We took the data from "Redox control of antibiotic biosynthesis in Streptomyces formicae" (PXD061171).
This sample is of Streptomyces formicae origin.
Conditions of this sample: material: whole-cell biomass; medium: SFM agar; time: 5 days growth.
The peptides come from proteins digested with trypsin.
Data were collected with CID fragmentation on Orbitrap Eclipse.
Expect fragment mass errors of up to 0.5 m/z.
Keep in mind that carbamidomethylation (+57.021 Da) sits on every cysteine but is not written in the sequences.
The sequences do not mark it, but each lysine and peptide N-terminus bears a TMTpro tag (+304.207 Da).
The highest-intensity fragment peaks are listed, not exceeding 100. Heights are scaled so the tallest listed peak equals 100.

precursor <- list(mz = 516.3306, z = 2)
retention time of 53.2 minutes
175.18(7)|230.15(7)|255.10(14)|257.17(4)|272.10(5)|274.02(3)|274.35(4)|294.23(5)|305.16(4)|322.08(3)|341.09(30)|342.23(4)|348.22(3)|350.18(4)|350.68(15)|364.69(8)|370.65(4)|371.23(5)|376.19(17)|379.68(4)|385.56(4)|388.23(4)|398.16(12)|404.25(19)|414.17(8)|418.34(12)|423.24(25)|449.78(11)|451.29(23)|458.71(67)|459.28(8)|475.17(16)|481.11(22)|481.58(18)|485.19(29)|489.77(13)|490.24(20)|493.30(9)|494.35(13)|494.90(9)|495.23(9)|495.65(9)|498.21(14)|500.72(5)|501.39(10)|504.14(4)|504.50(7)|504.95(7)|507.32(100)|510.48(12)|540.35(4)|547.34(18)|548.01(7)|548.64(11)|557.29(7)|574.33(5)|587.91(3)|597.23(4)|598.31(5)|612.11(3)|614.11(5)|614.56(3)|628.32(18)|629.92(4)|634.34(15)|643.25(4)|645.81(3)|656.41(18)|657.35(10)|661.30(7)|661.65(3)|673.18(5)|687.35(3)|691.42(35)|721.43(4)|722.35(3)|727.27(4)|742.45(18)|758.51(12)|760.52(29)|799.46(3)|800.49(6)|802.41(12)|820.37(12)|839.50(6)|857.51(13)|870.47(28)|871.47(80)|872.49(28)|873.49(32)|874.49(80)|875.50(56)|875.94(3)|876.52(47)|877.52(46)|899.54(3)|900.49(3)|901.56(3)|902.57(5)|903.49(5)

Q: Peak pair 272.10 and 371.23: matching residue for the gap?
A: The separation is 99.13, consistent with valine (V) at residue mass 99.07.

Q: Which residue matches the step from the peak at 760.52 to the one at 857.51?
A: The residue mass of proline (P) is 97.05, which matches the gap of 96.99.

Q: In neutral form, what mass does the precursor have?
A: It is 1030.647 Da, since (m/z − 1.00728) × 2 gives that value.

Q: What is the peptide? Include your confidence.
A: AVVSVPR (confidence 0.99)

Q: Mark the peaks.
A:
175.18  y1
272.10  y2
371.23  y3
656.41  y6
376.19  b1
475.17  b2
574.33  b3
661.30  b4
760.52  b5
857.51  b6
255.10  y2-NH3
540.35  y5-NH3
742.45  b5-H2O
839.50  b6-H2O
348.22  a1
507.32  precursor-H2O²⁺
657.35  y6 M+1

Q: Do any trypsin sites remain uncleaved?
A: Zero missed sites.